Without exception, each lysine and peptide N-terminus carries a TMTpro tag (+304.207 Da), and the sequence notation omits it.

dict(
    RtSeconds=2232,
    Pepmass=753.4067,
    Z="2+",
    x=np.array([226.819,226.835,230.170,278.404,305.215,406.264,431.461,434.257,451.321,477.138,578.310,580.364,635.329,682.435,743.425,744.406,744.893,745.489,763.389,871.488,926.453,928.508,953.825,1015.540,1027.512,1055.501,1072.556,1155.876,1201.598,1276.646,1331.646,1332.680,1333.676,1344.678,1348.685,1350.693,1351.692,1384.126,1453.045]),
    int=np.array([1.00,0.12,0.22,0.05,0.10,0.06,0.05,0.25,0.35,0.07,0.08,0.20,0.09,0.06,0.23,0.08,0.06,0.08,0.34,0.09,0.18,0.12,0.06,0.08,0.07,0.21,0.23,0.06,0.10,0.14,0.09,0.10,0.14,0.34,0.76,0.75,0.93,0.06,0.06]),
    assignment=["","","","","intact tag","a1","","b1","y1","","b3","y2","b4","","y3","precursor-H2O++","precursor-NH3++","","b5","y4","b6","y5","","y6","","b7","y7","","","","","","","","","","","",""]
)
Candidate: EGSGQYEK
Estimated probability: 99%
Molecular formula: C53[13C]14H106N12[15N]4O22 | Calculated monoisotopic mass: 1504.8019 Da | Mass error: -2.0 ppm | Intensity explained: 34% | Bond coverage: 7 of 7 | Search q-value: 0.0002 | Neutral mass: 1504.799 Da

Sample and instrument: Digestion enzyme: trypsin. Instrument used: Orbitrap Fusion Lumos.